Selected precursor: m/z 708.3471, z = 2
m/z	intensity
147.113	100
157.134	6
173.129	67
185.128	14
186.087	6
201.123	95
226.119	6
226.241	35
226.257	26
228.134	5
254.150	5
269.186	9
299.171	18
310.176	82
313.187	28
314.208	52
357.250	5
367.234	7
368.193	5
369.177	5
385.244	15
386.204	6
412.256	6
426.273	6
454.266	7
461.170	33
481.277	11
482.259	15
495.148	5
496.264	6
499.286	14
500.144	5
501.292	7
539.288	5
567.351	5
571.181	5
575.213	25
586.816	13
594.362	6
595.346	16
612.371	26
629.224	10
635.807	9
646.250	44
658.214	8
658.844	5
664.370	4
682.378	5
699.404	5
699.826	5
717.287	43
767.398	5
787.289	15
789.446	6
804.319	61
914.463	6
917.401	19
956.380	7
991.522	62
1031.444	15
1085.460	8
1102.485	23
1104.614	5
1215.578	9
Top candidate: SLIANLSAANC[Trioxidation]YK, 90%
PTMs: trioxidation on C11
Mass error: +2.4 ppm
Intensity explained: 75%
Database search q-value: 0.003
Measured neutral mass: 1414.680 Da
Residues the ladder does not order: S1-L2
Labelled peaks:
147.113: y1
201.123: b2
310.176: y2
173.129: a2
804.319: y7
314.208: b3
646.250: y5
717.287: y6
461.170: y3
612.371: b6
575.213: y4
1102.485: y10
917.401: y8
299.171: int(IAN)
595.346: b6-NH3
1031.444: y9
385.244: b4
787.289: y7-NH3
482.259: b5-NH3
185.128: int(IA)
499.286: b5
481.277: b5-H2O
629.224: y5-NH3
1215.578: y11
1085.460: y10-NH3
367.234: b4-H2O
412.256: int(LIAN)
594.362: b6-H2O
186.087: int(AN)
386.204: int(ANLS)
157.134: int(IA-CO)
228.134: int(NL)
699.404: b7
699.826: precursor-NH3²⁺
357.250: a4
682.378: b7-NH3
500.144: int(ANC[Trioxidation]Y)

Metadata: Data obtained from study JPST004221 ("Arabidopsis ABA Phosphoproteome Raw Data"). This sample is of Arabidopsis thaliana origin. The proteins underwent trypsin digestion. MS/MS on Q Exactive, fragmentation by HCD.